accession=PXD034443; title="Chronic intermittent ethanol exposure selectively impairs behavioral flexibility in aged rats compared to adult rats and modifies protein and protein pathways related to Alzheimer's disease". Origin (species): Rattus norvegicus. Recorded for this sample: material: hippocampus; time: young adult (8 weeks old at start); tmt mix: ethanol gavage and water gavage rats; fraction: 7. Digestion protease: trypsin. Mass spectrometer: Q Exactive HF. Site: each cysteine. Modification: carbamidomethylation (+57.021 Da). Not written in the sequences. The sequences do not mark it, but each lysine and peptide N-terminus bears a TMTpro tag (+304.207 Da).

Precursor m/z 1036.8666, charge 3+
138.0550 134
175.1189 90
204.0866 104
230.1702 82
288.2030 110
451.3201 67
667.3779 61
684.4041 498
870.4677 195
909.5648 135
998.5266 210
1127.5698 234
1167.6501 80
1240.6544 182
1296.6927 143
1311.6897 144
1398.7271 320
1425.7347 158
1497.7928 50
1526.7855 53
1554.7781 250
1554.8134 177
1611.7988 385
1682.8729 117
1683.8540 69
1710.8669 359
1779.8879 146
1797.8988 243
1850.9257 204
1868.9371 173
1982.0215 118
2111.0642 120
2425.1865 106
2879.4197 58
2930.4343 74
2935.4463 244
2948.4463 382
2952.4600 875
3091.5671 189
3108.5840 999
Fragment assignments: 175.1189 -> y1; 288.2030 -> y2; 667.3779 -> y6-NH3; 684.4041 -> y6; 870.4677 -> y8; 909.5648 -> b3; 998.5266 -> y9; 1127.5698 -> y10; 1167.6501 -> b5; 1240.6544 -> y11; 1296.6927 -> b6; 1311.6897 -> y12; 1398.7271 -> y13; 1425.7347 -> b7; 1497.7928 -> y14; 1526.7855 -> a8; 1554.7781 -> b8; 1554.8134 -> y15; 1611.7988 -> b9; 1682.8729 -> a10; 1683.8540 -> y16; 1710.8669 -> b10; 1779.8879 -> b11-H2O; 1797.8988 -> b11; 1850.9257 -> b12-H2O; 1868.9371 -> b12; 1982.0215 -> b13; 2111.0642 -> b14; 2425.1865 -> b17; 3108.5840 -> p
ID: GKDEEEEEGVSALEQGEPGLELR (0.99)
Modified residues: only the fixed ones
Elemental formula: C119[13C]14H216N30[15N]4O50
Calculated mass: 3107.5756 Da
Precursor mass error: +0.8 ppm
Intensity explained: 73%
Backbone bonds with an ion: 15 of 22
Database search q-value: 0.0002
Species: Rattus norvegicus
Neutral mass: 3107.578 Da